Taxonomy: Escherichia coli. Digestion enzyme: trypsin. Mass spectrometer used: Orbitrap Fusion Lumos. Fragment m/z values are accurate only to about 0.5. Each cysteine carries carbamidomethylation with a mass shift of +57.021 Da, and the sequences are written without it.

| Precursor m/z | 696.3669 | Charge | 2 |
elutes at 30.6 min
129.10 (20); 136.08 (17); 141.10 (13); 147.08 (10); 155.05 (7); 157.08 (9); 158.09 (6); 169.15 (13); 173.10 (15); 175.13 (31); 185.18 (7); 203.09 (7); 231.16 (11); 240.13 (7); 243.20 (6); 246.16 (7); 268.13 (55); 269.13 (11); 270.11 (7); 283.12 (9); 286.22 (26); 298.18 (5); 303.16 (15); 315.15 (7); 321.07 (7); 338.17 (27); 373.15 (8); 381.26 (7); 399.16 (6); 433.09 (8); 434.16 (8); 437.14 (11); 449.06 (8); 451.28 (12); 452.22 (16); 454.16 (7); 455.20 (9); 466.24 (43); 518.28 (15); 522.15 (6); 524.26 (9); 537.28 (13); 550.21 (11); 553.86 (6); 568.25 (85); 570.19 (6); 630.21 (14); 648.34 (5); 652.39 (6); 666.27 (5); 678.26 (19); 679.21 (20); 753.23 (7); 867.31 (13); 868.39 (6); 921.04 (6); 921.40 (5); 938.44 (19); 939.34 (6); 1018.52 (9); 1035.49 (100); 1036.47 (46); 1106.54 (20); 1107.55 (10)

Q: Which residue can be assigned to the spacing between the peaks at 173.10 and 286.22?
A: The match is leucine or isoleucine (L/I): gap 113.12, residue mass 113.08.

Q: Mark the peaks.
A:
175.13: y1
303.16: y2
537.28: y4
666.27: y5
753.23: y6
867.31: y7
434.16: y7++
938.44: y8
1035.49: y9
518.28: y9++
1106.54: y10
553.86: y10++
173.10: b2
286.22: b3
454.16: b5
157.08: y1-H2O
648.34: y5-H2O
921.40: y8-NH3
155.05: b2-H2O
268.13: b3-H2O
1018.52: b10 or y9-NH3
136.08: immonium Y
868.39: y7 iso1
939.34: y8 iso1
1036.47: y9 iso1
1107.55: y10 iso1

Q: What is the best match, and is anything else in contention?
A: ATIAPANSEYAKR [confident]

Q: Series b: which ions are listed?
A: b2, b3 and b5.

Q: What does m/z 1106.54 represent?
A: The peak at m/z 1106.54 is assigned to y10, which represents the last 10 residues (APANSEYAKR), charge 1+.

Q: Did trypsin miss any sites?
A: 1 found, after K12.